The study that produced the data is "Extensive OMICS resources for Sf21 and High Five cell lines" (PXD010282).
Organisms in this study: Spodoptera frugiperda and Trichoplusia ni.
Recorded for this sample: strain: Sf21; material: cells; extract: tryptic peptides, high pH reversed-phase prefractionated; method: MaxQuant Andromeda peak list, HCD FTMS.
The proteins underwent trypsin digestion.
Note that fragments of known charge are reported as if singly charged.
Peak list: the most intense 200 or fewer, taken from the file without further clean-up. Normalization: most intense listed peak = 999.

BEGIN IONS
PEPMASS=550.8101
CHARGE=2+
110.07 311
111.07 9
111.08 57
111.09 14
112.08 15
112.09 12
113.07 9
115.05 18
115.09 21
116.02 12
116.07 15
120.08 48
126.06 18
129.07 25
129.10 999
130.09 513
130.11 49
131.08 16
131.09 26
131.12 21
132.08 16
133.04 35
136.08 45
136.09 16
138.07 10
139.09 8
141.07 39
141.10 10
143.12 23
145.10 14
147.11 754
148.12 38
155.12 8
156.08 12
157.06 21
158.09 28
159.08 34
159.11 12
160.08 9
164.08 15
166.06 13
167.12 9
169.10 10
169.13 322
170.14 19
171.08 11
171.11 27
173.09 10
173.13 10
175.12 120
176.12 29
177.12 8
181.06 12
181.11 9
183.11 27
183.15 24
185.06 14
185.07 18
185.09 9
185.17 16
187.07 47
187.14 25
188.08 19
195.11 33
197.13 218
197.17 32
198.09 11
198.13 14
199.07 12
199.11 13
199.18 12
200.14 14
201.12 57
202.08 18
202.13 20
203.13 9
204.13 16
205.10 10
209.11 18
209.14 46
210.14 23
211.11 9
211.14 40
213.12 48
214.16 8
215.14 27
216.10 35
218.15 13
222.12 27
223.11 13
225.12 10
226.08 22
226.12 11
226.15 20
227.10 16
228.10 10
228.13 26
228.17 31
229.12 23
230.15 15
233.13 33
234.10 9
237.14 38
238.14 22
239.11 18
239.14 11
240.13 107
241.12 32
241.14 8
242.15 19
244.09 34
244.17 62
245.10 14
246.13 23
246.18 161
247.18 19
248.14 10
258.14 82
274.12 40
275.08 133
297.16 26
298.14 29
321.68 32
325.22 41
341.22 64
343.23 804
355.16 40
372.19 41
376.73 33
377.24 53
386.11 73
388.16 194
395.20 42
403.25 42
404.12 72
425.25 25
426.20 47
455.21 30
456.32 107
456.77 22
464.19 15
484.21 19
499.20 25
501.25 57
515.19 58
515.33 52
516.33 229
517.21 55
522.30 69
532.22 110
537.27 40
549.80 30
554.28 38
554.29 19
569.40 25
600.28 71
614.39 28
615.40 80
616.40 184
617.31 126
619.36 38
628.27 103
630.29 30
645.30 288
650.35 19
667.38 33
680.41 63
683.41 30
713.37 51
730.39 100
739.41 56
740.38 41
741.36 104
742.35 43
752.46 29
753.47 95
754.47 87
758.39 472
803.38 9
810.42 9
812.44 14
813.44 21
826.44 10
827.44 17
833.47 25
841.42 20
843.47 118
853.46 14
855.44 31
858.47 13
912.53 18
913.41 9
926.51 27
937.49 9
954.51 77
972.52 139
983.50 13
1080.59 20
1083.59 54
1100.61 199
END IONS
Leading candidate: KENC[Carbamidomethyl]LLPVK - secure
Modifications: carbamidomethylation on C4
Molecular formula: C48H85N13O14S
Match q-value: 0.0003
Precursor neutral mass: 1099.606 Da
Order taken from the database: none
Fragment ions:
129.10  y1-H2O
130.09  y1-NH3
130.11  y1-H2O M+1
131.09  y1-NH3 M+1
133.04  Imm-C(cam)
147.11  y1
148.12  y1 M+1
169.13  int PV-CO
170.14  int PV-CO M+1
183.15  int LP-CO
197.13  int PV
198.13  int PV M+1
211.14  int LP
216.10  int EN-CO
226.08  int EN-H2O
228.17  y2-H2O
230.15  a2
240.13  b2-H2O
241.12  b2-NH3
241.14  b2-H2O M+1
244.09  int EN
245.10  int EN M+1
246.13  int C[Carbamidomethyl]L-CO
246.18  y2
247.18  y2 M+1
258.14  b2
274.12  int C[Carbamidomethyl]L
275.08  int NC[Carbamidomethyl]
325.22  y3-H2O
343.23  y3
355.16  b3-NH3
372.19  b3
386.11  int ENC[Carbamidomethyl]-H2O
388.16  int NC[Carbamidomethyl]L
404.12  int ENC[Carbamidomethyl]
456.32  y4
501.25  int NC[Carbamidomethyl]LL
515.19  b4-NH3
517.21  int ENC[Carbamidomethyl]L
532.22  b4
569.40  y5
617.31  a5
628.27  b5-NH3
645.30  b5
730.39  a6
740.38  b6-H2O
741.36  b6-NH3
758.39  b6
826.44  y7-NH3
827.44  a7
843.47  y7
855.44  b7
926.51  a8
937.49  b8-NH3
954.51  b8
972.52  y8
1100.61  precursor